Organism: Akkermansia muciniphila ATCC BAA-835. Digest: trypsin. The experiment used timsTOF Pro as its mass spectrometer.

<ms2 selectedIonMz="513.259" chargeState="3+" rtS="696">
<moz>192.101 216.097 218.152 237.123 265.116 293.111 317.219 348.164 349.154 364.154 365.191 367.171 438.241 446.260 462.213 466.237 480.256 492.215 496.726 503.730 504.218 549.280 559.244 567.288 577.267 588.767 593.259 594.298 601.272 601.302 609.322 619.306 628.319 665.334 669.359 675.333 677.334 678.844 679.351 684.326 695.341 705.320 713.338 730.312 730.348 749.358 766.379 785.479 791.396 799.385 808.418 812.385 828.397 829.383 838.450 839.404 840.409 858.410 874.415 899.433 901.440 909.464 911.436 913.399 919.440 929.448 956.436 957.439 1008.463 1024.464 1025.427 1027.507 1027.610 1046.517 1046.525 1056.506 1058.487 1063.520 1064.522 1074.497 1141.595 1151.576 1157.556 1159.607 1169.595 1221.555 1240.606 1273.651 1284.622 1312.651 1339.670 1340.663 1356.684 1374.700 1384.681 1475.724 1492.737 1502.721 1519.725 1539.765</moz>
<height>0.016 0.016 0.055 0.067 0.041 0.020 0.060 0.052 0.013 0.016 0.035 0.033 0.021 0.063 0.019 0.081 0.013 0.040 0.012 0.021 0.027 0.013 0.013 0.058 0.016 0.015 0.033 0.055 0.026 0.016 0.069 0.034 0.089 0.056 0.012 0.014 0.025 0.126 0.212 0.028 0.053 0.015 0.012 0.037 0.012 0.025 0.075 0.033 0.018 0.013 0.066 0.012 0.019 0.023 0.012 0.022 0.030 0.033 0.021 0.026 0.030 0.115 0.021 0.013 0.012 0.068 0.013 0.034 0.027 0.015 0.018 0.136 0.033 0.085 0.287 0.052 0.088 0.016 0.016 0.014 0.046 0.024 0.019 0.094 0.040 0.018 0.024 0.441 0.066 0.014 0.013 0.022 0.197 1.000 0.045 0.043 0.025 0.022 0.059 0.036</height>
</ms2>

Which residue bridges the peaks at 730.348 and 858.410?
The step is 128.062; glutamine (Q) has residue mass 128.059 and matches it.

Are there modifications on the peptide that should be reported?
No modifications to list.

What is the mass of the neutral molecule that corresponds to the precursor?
1536.755 Da, which is the difference m/z − 1.00728 multiplied by 3.

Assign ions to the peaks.
218.152  y2
317.219  y3
446.260  y4
609.322  y5
808.418  y7
909.464  y8
1046.525  y9
1159.607  y10
1273.651  y11
1374.700  y12
265.116  b2
730.348  b6
858.410  b7
929.448  b8
1221.555  b10
791.396  y7-NH3
1141.595  y10-H2O
628.319  y11-H2O^2+
1356.684  y12-H2O
678.844  y12-H2O^2+
911.436  b8-H2O
1074.497  b9-H2O
237.123  a2
216.097  TN internal
293.111  YE internal
365.191  NIH internal
367.171  HTQ internal
466.237  TNIH internal
480.256  IHTQ internal

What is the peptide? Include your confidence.
YTNIHTQAYEVAK
P(correct): 0.99
Other possibilities: nothing close

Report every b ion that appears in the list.
b2, b6, b7, b8 and b10.